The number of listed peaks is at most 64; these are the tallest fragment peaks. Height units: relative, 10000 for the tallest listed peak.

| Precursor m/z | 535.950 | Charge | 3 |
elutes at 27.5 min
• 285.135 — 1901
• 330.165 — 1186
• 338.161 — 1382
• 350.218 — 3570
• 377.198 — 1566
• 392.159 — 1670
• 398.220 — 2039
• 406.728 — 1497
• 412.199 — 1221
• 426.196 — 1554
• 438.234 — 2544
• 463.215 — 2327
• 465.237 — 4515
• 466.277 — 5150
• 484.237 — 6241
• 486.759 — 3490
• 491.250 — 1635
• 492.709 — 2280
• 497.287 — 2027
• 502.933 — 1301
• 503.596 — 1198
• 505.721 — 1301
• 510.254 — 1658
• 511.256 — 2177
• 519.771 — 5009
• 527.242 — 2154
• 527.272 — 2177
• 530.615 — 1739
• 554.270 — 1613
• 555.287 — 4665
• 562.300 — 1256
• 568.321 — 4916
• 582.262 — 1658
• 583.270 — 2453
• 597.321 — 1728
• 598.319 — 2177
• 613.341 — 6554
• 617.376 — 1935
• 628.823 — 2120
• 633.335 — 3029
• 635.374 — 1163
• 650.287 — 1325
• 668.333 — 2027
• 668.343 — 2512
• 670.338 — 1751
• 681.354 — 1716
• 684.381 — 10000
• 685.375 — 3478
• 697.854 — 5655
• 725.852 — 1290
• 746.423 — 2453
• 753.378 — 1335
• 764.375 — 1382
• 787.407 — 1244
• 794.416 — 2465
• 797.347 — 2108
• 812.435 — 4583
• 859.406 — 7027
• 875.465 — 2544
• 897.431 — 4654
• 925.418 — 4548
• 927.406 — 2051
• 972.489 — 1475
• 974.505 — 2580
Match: VLHFAPEQAFYKR
Probability: 90%
Formula: C77H112N20O18; Intensity explained: 37%; Observed mass: 1604.828 Da; Stretches of unproven order: P6-E7, Y11-R13
Fragment matches: b3 (350.218); internal-LHF (398.220); y6^2 (406.728); internal-APEQ (426.196); y11^3 (465.237); y3 (466.277); b4 (497.287); y12^3 (502.933); y8-NH3^2 (511.256); y8^2 (519.771); y9^2 (555.287); b5 (568.321); y4 (613.341); y10^2 (628.823); y5 (684.381); b7 (794.416); y6 (812.435)

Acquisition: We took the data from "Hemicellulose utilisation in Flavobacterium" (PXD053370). Taxon: Flavobacterium sp. F52. Sample conditions: strain: DSM2064 (UW101); material: whole cells; medium: minimal A medium with glucose. Digestion of the proteins employed trypsin. Analysis was carried out on Orbitrap Fusion.